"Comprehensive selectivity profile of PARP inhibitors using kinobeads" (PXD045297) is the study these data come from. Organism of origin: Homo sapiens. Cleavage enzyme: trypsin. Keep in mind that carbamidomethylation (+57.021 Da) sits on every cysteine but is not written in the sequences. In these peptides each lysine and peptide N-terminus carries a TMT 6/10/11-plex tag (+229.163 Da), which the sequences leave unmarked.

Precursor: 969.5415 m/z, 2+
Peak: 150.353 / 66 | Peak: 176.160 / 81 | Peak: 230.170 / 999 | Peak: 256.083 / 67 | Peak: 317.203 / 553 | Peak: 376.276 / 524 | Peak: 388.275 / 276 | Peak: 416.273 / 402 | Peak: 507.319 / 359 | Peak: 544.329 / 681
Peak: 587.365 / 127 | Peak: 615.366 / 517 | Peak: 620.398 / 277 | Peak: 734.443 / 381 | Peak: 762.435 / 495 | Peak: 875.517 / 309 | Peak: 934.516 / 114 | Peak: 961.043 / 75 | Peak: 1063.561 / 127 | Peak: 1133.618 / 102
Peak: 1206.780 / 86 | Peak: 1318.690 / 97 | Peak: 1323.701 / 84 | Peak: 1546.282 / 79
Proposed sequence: SVQAFLEEANLMK
Assignment confidence: secure
Chemical formula: C81[13C]8H146N18[15N]2O25S; Calculated monoisotopic mass: 1937.0698 Da; Precursor neutral mass: 1937.068 Da; Termini: one end was not made by the enzyme; Residues the ladder does not order: none
Assigned peaks:
ion	m/z
y1	376.276
y2	507.319
y3	620.398
y4	734.443
y6	934.516
y7	1063.561
y9	1323.701
b1	317.203
b2	416.273
b3	544.329
b4	615.366
b5	762.435
b6	875.517
b8	1133.618
b10	1318.690
a2	388.275
parent-NH3++	961.043
intact tag	230.170